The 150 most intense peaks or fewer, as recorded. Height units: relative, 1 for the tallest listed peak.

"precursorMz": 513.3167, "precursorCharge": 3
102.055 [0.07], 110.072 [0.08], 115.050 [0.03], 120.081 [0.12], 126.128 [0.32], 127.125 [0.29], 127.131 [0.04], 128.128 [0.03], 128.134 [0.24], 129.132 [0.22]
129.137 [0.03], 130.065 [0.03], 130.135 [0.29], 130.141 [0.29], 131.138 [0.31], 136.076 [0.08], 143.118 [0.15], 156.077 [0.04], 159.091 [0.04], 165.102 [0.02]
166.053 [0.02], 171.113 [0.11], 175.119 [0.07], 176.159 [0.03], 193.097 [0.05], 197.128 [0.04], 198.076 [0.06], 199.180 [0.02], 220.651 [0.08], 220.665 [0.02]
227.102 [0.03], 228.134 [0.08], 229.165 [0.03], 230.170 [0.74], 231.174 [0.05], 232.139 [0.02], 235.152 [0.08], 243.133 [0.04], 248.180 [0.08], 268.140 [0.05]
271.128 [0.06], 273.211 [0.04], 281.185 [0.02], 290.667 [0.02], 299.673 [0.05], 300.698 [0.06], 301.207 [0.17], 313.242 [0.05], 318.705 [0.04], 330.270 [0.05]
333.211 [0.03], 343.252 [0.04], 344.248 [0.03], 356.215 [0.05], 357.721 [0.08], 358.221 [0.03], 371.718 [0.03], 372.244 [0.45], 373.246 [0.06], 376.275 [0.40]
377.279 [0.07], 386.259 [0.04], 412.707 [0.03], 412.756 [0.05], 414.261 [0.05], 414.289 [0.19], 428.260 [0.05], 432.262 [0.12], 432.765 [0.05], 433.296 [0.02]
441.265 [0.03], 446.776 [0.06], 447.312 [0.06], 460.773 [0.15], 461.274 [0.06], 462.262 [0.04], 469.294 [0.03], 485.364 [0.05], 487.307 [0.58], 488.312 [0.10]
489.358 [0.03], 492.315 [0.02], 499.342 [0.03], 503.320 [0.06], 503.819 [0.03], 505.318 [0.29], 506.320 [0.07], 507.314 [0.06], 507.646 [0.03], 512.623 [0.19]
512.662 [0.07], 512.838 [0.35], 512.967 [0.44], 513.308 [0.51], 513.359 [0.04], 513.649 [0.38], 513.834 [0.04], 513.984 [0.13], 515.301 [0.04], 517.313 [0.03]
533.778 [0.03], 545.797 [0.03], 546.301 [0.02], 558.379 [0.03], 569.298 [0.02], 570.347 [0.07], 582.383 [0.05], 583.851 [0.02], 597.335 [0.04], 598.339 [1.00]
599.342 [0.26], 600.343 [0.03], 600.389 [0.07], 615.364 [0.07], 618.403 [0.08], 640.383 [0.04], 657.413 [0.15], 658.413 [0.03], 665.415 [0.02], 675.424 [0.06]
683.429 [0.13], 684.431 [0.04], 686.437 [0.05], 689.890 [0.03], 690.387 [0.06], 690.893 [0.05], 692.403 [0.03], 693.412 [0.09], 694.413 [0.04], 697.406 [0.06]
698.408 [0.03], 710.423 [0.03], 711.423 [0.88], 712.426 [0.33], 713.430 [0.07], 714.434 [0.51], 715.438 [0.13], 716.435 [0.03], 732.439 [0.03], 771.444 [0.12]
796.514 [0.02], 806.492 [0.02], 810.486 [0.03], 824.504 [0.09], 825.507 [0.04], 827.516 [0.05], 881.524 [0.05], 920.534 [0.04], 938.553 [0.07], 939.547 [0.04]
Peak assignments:
- 102.06: Imm-E
- 115.05: int. GG
- 126.13: reporter ion
- 127.13: reporter ion
- 127.13: reporter ion
- 128.13: reporter ion
- 128.13: reporter ion
- 129.13: reporter ion
- 129.14: reporter ion
- 130.14: reporter ion
- 130.14: reporter ion
- 131.14: reporter ion
- 143.12: int. LG-28
- 171.11: int. LG
- 227.10: int. PE
- 228.13: int. LGG
- 230.17: tag ion
- 231.17: tag ion 13C
- 235.15: y2-18^2
- 243.13: int. EL
- 273.21: a1
- 300.70: y3^2
- 301.21: b1
- 344.25: a2
- 356.22: int. ELL
- 357.72: y5^2
- 358.22: y5^2 13C
- 372.24: b2
- 373.25: b2 13C
- 376.28: y1
- 377.28: y1 13C
- 414.26: y6^2
- 469.29: b3
- 487.31: y2
- 488.31: y2 13C
- 507.31: precursor-18^3
- 507.65: precursor-18^3 13C
- 570.35: a4
- 582.38: y3-18
- 583.85: y9^2
- 598.34: b4
- 599.34: b4 13C
- 600.34: b4 13C2
- 600.39: y3
- 640.38: y4-17
- 657.41: y4
- 658.41: y4 13C
- 683.43: a5
- 684.43: a5 13C
- 693.41: b5-18
- 694.41: b5-18 13C
- 697.41: y5-17
- 698.41: y5-17 13C
- 711.42: b5
- 712.43: b5 13C
- 713.43: b5 13C2
- 714.43: y5
- 715.44: y5 13C
- 716.44: y5 13C2
- 796.51: a6
- 806.49: b6-18
- 810.49: y6-17
- 824.50: b6
- 825.51: b6 13C
- 827.52: y6
- 881.52: b7
- 920.53: b8-18
- 938.55: b8
Interpretation: [TMT6plex]-AAPELLGGLE[Dehydrated]K[TMT6plex], probability 55%; or other, probability 45%

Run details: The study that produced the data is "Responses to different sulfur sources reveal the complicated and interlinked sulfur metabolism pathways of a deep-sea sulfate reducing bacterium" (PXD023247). Sampled organism(s): Oceanidesulfovibrio marinus. Sample details: run type: fraction series; strain: CS1; material: cells. The proteins had been digested by trypsin. How were the spectra acquired? On Q Exactive Plus, using HCD.